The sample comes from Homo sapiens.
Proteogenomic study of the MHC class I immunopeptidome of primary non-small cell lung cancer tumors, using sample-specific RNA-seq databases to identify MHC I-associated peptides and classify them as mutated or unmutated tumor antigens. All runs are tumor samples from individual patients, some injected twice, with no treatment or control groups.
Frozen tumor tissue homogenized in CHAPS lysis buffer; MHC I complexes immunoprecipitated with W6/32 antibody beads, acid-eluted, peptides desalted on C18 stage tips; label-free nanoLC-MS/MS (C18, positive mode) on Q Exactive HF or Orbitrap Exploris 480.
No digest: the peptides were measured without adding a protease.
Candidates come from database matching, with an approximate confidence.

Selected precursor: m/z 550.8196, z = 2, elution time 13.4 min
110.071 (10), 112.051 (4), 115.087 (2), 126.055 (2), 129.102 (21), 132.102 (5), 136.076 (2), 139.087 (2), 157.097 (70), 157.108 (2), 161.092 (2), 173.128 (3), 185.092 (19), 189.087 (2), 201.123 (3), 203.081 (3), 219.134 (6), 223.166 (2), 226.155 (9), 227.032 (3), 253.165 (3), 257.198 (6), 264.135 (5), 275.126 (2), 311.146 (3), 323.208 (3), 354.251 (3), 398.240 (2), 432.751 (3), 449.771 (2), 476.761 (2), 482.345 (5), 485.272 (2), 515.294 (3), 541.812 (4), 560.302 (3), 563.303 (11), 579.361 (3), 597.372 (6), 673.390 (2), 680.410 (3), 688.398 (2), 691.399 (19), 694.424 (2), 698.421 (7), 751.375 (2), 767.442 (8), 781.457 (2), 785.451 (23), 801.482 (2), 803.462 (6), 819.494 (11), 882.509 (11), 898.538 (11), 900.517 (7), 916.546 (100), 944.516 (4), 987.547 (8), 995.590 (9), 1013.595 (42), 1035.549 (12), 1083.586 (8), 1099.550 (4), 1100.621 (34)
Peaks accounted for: 132.102 is y1 +L, 219.134 is y2 +S, 563.303 is y5 +KDT, 691.399 is y6 +K, 819.494 is y7 +K, 916.546 is y8 +P, 1013.595 is y9 +P, 185.092 is b2 +SP, 781.457 is b7, 882.509 is b8 +T, 485.272 is b9++ +S, 201.123 is y2-H2O, 673.390 is y6-H2O, 801.482 is y7-H2O, 898.538 is y8-H2O, 449.771 is y8-H2O++, 995.590 is y9-H2O, 264.135 is b3-H2O, 432.751 is b8-H2O++, 476.761 is b9-NH3++, 157.097 is a2, 541.812 is precursor-H2O++, 161.092 is internal-TS-CO, 189.087 is internal-TS, 226.155 is internal-PK, 257.198 is internal-KK, 323.208 is internal-PPK, 354.251 is internal-PKK, 482.345 is internal-PKKK, 597.372 is internal-PKKKD, 694.424 is internal-PPKKKD, 698.421 is internal-PKKKDT
Top candidate: SPPKKKDTSL (prob. 99%)
Calculated monoisotopic mass: 1099.6237 Da; Precursor mass error: +0.8 ppm; Matched intensity: 66%; Cleavages seen: 8 of 9; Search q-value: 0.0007; From protein: Stathmin-3 (STMN3, Q9NZ72); Taxon: Homo sapiens; Residues whose order the peaks leave open: K6-D7